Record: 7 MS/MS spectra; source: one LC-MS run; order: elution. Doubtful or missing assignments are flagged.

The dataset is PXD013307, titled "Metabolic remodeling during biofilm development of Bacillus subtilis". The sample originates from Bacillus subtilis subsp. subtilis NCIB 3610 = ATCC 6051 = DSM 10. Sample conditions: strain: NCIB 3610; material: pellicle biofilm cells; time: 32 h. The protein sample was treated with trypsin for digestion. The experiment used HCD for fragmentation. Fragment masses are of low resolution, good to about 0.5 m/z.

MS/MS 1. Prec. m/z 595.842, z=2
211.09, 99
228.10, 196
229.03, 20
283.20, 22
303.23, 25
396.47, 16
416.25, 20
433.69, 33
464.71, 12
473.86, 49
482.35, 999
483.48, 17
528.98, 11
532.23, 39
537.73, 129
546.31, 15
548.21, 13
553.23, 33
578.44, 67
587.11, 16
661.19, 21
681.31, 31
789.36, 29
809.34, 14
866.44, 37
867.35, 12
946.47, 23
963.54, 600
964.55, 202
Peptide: VQPGQQHLKR [almost certain]
Neutral mass: 1189.669 Da; Residues the ladder does not order: V1-Q2, G4-Q5, K9-R10
Peak annotations: y2 +KR (303.23), y3 +L (416.25), y4 +H (553.23), y5 +Q (681.31), y7 +GQ (866.44), y7++ (433.69), y8 +P (963.54), y8++ (482.35), b2 +VQ (228.10), y8-NH3 (946.47), b2-NH3 (211.09), y9-NH3++ or y9-H2O++ (537.73), y7 isotope (867.35), y8 isotope (964.55)

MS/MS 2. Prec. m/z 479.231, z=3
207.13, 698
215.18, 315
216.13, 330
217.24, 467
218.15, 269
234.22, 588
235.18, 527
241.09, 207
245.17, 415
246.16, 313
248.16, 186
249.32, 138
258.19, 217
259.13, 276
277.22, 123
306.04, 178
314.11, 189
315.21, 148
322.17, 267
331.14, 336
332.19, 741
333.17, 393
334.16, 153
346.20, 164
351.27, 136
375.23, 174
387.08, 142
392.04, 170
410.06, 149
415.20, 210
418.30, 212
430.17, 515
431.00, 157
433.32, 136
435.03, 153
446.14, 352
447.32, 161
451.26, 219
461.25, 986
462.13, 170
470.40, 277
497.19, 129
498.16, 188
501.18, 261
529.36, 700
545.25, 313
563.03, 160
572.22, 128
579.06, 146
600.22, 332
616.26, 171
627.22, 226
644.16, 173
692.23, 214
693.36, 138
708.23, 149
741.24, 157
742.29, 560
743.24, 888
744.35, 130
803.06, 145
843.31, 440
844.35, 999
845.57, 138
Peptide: RAM(+15.99)AVAQEQEMR [more likely than not]; RAMAVAQEQEM(+15.99)R [less likely]
Too few site-determining ions to place the modification firmly.
Neutral mass: 1434.671 Da
Peak annotations (first sequence): y2 +MR (306.04), y3 +E (435.03), y5 +EQ (692.23), b3 +RAM(+15.99) (375.23), b5 +AV (545.25), b6 +A (616.26), b9++ +QEQ (501.18), b4 or y7++ (446.14)

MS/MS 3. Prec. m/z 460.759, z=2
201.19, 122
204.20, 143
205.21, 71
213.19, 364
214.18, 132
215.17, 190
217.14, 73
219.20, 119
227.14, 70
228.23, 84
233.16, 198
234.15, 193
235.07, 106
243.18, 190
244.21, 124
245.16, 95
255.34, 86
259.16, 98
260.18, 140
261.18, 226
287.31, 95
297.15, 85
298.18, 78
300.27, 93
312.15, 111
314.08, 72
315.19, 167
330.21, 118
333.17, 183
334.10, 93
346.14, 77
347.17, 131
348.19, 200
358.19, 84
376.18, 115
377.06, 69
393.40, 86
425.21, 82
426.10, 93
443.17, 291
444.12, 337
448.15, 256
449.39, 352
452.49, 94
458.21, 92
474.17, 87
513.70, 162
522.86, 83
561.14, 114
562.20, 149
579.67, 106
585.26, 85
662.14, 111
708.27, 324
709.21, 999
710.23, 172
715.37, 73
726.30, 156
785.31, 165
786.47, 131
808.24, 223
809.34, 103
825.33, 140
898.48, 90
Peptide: IVFIDEGK [about even]; IVFLDEGK [less likely]
I/L variants: identical fragment masses.
Neutral mass: 919.503 Da
Peak annotations (first sequence): y2 +GK (204.20), y3 +E (333.17), y4 +D (448.15), y5 +I (561.14), y6 +F (708.27), b2 +IV (213.19), y3-H2O (315.19)

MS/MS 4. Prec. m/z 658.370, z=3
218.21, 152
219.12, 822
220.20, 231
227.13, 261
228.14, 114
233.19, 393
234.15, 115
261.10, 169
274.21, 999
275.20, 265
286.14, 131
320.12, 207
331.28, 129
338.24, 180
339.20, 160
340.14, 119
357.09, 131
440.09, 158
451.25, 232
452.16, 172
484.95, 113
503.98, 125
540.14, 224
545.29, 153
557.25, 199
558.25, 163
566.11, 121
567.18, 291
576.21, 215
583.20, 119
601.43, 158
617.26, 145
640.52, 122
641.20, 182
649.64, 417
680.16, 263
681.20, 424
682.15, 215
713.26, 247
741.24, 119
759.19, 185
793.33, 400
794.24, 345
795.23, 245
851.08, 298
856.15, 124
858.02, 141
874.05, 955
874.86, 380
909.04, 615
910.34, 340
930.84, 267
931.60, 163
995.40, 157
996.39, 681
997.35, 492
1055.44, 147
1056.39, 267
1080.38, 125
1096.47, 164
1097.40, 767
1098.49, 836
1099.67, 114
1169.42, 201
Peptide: LLGELQALREHPAVGDVR [highly likely]
Neutral mass: 1972.088 Da; Residues the ladder does not order: G3-H11, P12-A13, V14-G15, V17-R18
Peak annotations: y2 +VR (274.21), y5 +VGD (545.29), y7 +PA (713.26), y16++ (874.05), y16+++ (583.20), y17++ +L (930.84), b2 +LL (227.13), b15++ (793.33)

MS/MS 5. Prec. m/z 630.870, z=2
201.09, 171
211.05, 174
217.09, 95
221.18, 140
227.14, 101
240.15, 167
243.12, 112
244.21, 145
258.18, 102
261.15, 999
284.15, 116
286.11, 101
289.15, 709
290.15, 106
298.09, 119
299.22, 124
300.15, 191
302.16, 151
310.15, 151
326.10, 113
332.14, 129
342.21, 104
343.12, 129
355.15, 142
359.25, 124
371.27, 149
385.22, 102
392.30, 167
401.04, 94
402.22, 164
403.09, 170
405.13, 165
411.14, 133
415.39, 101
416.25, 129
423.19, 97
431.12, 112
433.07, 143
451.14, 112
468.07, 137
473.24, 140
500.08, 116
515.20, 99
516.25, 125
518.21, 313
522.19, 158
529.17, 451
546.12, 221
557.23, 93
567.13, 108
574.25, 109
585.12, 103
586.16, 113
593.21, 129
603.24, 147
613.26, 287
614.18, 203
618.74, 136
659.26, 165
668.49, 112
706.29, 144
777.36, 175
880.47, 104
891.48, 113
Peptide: SIVAIALAYPSR [highly likely]
Neutral mass: 1259.725 Da; Residues the ladder does not order: S1-I2, P10-R12
Peak annotations: y3 +PSR (359.25), y4 +Y (522.19), y5 +A (593.21), y6 +L (706.29), y7 +A (777.36), b2 +SI (201.09), b3 +V (300.15), b4 +A (371.27)

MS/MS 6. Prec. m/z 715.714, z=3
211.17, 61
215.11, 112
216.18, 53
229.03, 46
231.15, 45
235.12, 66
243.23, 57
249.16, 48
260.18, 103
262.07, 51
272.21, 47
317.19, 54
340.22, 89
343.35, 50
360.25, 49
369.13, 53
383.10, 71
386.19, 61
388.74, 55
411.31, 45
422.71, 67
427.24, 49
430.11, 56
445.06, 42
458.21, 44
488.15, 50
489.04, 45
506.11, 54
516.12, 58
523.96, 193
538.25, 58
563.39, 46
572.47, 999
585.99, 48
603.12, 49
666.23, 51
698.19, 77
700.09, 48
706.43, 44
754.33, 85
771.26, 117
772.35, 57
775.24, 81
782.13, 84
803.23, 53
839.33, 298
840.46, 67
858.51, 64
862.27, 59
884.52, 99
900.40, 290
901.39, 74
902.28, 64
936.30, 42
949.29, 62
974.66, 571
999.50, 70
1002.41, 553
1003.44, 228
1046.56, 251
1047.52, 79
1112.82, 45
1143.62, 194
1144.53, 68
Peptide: TLQSPLEYTIVPHAYDGIK [highly likely]
Neutral mass: 2144.120 Da; Residues the ladder does not order: T1-L2, P5-I10, P12-H13, A14-D16, I18-K19
Peak annotations: y2 +IK (260.18), y3 +G (317.19), y6 +AYD (666.23), y8 +PH (900.40), y9 +V (999.50), y15++ (858.51), y15+++ (572.47), b2 +TL (215.11), b3 +Q (343.35), b4 +S (430.11), y8 isotope (901.39)

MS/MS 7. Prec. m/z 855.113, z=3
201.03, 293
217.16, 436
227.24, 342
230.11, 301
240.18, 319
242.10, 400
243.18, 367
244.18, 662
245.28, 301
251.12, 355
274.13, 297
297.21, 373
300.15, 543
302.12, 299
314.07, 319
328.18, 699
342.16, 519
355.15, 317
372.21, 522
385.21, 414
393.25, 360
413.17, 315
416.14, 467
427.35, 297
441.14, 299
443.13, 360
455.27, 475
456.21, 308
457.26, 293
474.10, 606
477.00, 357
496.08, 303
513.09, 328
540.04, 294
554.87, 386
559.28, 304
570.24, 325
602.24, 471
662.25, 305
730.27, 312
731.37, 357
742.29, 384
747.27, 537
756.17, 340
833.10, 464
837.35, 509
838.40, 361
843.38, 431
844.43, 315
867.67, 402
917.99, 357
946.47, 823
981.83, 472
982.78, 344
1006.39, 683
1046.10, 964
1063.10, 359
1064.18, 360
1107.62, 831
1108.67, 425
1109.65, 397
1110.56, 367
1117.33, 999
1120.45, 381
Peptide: DTEGAGAAGGLGWSLLTYLQADLKR [highly likely]
Neutral mass: 2562.317 Da; Residues the ladder does not order: D1-A5, G6-A8, G9-L16, L19-D22, L23-R25
Peak annotations: y3 +LKR (416.14), y7 (843.38), y8 +Y (1006.39), y9 +T (1107.62), y17++ (946.47), b5 (474.10), y5++ or b7++ (302.12), y5 or b7 (602.24), y6 or b9 (730.27), y18++ or b20++ (981.83), y9 isotope (1108.67)